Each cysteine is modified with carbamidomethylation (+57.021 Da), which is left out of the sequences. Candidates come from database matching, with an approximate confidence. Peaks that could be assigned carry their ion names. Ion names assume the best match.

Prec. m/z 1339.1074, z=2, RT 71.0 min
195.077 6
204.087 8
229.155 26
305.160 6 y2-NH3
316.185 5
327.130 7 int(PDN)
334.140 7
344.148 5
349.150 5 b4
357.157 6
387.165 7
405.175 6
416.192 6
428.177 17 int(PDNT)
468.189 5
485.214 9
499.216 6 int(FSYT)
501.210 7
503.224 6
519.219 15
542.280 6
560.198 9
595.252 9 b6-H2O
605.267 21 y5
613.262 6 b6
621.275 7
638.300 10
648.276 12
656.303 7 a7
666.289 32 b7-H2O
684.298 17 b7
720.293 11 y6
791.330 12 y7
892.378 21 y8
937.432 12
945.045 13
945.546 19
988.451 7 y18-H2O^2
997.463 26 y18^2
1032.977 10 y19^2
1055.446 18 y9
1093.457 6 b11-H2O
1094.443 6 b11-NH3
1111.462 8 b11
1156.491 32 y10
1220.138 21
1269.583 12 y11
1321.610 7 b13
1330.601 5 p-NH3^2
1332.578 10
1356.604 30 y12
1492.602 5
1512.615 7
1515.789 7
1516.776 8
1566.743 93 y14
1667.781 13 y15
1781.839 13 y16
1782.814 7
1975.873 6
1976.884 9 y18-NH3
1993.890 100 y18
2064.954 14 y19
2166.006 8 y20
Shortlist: {"GGFSYTAPDNTPISLTYTADEN(-17.03)GFR": 0.60, "anything else": 0.40}

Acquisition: The biological material was derived from Psylliodes chrysocephalus. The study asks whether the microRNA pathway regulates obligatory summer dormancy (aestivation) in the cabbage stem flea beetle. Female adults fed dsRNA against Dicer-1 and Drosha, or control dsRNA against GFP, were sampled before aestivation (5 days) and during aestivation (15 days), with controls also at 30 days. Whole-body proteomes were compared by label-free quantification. The sample: material: whole body, adult females (pool of 4). Protease: trypsin. Spectra from Q Exactive, fragmentation method HCD.